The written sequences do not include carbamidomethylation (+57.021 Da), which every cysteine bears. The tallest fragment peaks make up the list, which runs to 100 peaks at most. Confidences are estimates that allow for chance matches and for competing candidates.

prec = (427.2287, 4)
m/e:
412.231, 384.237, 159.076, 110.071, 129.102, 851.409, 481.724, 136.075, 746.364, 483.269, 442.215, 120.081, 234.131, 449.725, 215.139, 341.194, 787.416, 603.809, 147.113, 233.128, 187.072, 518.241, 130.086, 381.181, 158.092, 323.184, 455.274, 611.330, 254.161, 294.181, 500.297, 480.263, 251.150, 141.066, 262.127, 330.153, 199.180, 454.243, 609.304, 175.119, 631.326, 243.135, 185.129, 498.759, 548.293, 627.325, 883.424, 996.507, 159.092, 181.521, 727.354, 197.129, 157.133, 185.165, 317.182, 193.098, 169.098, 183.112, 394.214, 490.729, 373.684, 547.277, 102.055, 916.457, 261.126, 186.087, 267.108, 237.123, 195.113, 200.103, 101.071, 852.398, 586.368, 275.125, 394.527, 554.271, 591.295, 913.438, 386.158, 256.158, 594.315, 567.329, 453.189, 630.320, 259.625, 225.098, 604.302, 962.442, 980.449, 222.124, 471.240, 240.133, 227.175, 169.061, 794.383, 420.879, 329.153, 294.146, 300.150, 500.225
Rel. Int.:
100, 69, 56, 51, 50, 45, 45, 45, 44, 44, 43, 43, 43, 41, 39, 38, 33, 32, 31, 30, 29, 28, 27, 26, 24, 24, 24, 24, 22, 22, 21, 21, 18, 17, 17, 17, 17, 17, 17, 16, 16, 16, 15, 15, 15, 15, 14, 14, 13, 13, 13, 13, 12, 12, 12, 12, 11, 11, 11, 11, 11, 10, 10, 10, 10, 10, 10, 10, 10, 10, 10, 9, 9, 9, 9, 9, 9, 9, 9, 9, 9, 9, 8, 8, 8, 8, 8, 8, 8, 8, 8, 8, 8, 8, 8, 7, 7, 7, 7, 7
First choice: RPSAAQVLHHEWFK [99%]
Monoisotopic mass: 1704.8849 Da
Mass error: +0.5 ppm
Share of listed intensity explained: 45%
Protein: non-specific serine/threonine protein kinase (CDPK6, S8EQY1)
Protein positions: 1283-1296
Organism: Toxoplasma gondii
Neutral mass: 1704.886 Da
Matched peaks:
147.113  y1
294.181  y2
480.263  y3
609.304  y4
746.364  y5
373.684  y5^2
883.424  y6
442.215  y6^2
996.507  y7
498.759  y7^2
548.293  y8^2
254.161  b2
341.194  b3
412.231  b4
483.269  b5
611.330  b6
129.102  y1-H2O
130.086  y1-NH3
591.295  y4-H2O
603.809  y9-NH3^2
323.184  b3-H2O
233.128  b5-H2O^2
384.237  a4
455.274  a5
453.189  internal HEW
101.071  imm Q
102.055  imm E
110.071  imm H
120.081  imm F
159.092  imm W

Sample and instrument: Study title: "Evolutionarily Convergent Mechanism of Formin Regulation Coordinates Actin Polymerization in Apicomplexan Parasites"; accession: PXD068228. Derived from Toxoplasma gondii ME49. The sample: strain: ME49; extract: in-gel tryptic digest. Proteolysis was carried out with trypsin. These spectra were measured on Orbitrap Eclipse.